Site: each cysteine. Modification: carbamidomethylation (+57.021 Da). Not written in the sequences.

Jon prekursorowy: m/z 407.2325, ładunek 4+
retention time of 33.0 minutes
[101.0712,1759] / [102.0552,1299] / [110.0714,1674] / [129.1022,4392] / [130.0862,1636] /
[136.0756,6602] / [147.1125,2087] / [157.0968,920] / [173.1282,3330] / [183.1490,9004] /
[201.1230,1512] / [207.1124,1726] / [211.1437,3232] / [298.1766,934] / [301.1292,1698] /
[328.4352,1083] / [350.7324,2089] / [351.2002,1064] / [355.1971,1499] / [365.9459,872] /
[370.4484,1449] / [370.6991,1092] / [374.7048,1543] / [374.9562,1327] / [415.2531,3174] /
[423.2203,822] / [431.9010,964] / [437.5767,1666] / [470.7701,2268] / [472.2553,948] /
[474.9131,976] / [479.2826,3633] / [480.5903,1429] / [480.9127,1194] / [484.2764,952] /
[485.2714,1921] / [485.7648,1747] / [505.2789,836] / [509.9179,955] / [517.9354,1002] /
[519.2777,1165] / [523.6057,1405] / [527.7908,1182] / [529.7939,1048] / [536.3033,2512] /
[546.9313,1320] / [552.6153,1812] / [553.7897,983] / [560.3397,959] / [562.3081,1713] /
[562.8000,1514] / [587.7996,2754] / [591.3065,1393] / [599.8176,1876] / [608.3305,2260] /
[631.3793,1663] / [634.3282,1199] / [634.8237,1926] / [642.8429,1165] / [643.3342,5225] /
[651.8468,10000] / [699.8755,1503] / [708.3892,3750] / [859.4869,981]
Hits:
- IPLSGSNQEIRRQK	0.99
Chemical formula: C68H120N24O22
Matched intensity: 55%
Backbone bonds with an ion: 8 of 13
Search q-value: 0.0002
Protein: Ermin (ERMN, Q8TAM6)
Taxon: Homo sapiens
Peak labels:
147.11 y1
350.73 y5(2+)
415.25 y6(2+)
479.28 y7(2+)
536.30 y8(2+)
608.33 y10(2+)
651.85 y11(2+)
708.39 y12(2+)
211.14 b2
129.10 y1-18
130.09 y1-17
470.77 y7-17(2+)
527.79 y8-17(2+)
599.82 y10-17(2+)
642.84 y11-18(2+)
643.33 y11-17(2+)
699.88 y12-17(2+)
183.15 a2
173.13 LS-28 internal
201.12 LS internal
298.18 PLS internal
355.20 PLSG internal
101.07 imm. Q
102.06 imm. E

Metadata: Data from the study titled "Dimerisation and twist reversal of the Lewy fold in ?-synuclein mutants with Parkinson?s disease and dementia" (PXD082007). The sample was prepared from Homo sapiens. The sample: material: brain; extract: sarkosyl-insoluble fraction; method: label-free LC-MS/MS, Q Exactive Plus. Protease: trypsin. Spectra were acquired by HCD fragmentation.